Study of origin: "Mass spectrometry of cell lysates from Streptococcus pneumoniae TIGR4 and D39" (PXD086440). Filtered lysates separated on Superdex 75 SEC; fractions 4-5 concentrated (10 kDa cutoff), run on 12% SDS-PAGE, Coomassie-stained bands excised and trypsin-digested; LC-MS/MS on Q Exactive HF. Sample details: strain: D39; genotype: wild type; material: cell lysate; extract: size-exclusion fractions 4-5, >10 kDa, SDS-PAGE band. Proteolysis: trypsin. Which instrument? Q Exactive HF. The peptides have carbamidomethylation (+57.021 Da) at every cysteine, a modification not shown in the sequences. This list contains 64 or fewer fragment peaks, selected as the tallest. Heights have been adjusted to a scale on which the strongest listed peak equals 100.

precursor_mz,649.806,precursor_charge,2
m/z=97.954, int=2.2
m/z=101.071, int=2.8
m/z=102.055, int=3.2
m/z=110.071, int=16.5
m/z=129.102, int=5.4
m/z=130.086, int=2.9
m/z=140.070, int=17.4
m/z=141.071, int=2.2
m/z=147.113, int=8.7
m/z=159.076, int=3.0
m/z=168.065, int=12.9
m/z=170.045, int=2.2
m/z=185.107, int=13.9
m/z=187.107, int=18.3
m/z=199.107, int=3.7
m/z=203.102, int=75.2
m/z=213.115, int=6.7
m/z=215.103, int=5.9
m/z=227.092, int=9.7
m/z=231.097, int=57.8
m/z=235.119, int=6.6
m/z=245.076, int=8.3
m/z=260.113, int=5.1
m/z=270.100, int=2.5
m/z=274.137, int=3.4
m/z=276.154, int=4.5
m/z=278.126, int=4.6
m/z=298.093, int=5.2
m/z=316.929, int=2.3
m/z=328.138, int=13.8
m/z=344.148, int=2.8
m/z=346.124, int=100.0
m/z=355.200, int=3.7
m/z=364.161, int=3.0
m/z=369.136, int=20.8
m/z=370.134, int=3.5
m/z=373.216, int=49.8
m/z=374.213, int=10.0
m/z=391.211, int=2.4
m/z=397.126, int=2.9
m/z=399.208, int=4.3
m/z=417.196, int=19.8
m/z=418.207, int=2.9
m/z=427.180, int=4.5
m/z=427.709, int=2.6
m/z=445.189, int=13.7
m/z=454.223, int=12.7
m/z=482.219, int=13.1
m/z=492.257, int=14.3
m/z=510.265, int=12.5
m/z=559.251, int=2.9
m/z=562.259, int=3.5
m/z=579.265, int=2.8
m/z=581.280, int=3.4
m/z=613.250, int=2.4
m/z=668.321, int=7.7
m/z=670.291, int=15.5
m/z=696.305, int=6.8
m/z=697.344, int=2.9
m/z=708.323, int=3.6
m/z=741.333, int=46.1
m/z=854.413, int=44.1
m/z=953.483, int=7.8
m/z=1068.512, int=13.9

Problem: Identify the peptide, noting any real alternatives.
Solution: TEDVIACHPEK, probability 99%

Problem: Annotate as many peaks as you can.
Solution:
147.113: y1
276.154: y2
510.265: y4
670.291: y5
741.333: y6
854.413: y7
427.709: y7++
953.483: y8
1068.512: y9
231.097: b2
346.124: b3
445.189: b4
129.102: y1-H2O
130.086: y1-NH3
355.200: y3-H2O
492.257: y4-H2O
427.180: b4-H2O
203.102: a2
417.196: a4
187.107: int DV-CO
215.103: int DV
235.119: int HP
245.076: int ED
270.100: int CH-CO
298.093: int CH
364.161: int HPE
482.219: int IACH
102.055: imm E
110.071: imm H

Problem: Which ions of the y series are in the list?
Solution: y1, y2, y4, y5, y6, y7, y8 and y9.

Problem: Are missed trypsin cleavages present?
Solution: None present.

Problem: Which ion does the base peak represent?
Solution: The ion observed at m/z 346.124 is b3. It represents the first 3 residues (TED), charge 1+.

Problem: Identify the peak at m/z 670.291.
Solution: Ion: y5. m/z: 670.291. Corresponds to the last 5 residues (CHPEK), charge 1+.